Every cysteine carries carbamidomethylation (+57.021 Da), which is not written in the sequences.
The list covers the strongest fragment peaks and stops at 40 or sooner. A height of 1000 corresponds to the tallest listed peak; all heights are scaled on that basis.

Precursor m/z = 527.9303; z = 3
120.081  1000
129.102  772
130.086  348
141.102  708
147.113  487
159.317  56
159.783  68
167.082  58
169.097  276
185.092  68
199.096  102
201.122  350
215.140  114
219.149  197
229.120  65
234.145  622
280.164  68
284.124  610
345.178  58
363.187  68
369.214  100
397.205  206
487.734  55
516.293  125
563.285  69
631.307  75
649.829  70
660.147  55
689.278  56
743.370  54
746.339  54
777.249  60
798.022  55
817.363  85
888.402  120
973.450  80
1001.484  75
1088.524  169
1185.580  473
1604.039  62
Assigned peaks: y1 (147.113), y9 (1088.524), y10 (1185.580), y11^2 (649.829), b3 (284.124), b4 (397.205), y1-H2O (129.102), y1-NH3 (130.086), a2 (169.097), a4 (369.214)
Proposed sequence: [+42.0106]-PGSLPLNAEACWPK
Probability: 0.90
Explained intensity: 43%
Cleavages seen: 4 of 13
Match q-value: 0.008
Protein's organism: Homo sapiens
Neutral mass: 1580.769 Da
Stretches of unproven order: P1-S3, L6-P13

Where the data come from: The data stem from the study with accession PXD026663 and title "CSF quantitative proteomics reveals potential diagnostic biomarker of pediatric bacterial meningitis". Sample source (organism): Homo sapiens. Sample details: material: cerebrospinal fluid. The digest was prepared with trypsin. Spectrometer: Q Exactive. Fragment m/z values are singly charged equivalents where a charge could be assigned, and as recorded otherwise.